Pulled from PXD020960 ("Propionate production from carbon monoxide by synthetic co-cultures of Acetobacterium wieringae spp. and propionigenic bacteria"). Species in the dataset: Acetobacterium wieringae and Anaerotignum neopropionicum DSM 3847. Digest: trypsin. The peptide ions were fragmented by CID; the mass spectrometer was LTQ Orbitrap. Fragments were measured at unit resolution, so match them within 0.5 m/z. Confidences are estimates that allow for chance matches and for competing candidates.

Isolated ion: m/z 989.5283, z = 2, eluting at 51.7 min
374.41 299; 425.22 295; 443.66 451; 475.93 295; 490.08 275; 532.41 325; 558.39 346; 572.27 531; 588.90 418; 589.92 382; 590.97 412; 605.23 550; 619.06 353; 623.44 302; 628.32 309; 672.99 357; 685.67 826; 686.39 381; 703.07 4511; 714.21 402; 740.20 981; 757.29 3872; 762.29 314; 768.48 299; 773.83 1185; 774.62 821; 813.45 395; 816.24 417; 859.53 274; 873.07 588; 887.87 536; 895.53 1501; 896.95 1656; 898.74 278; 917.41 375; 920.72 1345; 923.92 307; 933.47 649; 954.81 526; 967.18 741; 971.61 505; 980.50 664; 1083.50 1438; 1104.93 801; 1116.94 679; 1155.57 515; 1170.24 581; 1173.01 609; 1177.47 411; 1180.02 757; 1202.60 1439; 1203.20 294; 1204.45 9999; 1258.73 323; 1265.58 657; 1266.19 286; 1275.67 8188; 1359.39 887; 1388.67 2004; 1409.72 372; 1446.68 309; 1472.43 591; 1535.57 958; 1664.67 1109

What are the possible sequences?
NAQEFIAPLVFESLTGNK
Confidence: strong, 90%

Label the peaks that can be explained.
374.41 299 unknown; 425.22 295 b4-18; 443.66 451 unknown; 475.93 295 unknown; 490.08 275 unknown; 532.41 325 unknown; 558.39 346 unknown; 572.27 531 b5-18; 588.90 418 unknown; 589.92 382 unknown; 590.97 412 unknown; 605.23 550 unknown; 619.06 353 y6; 623.44 302 unknown; 628.32 309 unknown; 672.99 357 unknown; 685.67 826 y13-18(2+); 686.39 381 unknown; 703.07 4511 b6; 714.21 402 unknown; 740.20 981 unknown; 757.29 3872 b7-17; 762.29 314 unknown; 768.48 299 y14(2+); 773.83 1185 unknown; 774.62 821 unknown; 813.45 395 unknown; 816.24 417 unknown; 859.53 274 unknown; 873.07 588 unknown; 887.87 536 unknown; 895.53 1501 y8; 896.95 1656 y16(2+); 898.74 278 unknown; 917.41 375 unknown; 920.72 1345 unknown; 923.92 307 unknown; 933.47 649 unknown; 954.81 526 unknown; 967.18 741 unknown; 971.61 505 unknown; 980.50 664 prec-18(2+); 1083.50 1438 b10; 1104.93 801 unknown; 1116.94 679 unknown; 1155.57 515 unknown; 1170.24 581 unknown; 1173.01 609 unknown; 1177.47 411 unknown; 1180.02 757 unknown; 1202.60 1439 a11; 1203.20 294 unknown; 1204.45 9999 y11; 1258.73 323 unknown; 1265.58 657 unknown; 1266.19 286 unknown; 1275.67 8188 y12; 1359.39 887 b12; 1388.67 2004 y13; 1409.72 372 unknown; 1446.68 309 b13; 1472.43 591 unknown; 1535.57 958 y14; 1664.67 1109 y15

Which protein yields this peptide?
Coenzyme A biosynthesis bifunctional protein CoaBC (coaBC, A0A5D0WHF3, Acetobacterium wieringae), residues 44 to 61.

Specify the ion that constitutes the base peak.
The peak at m/z 1204.45 belongs to y11, i.e. the last 11 residues (PLVFESLTGNK), charge 1+.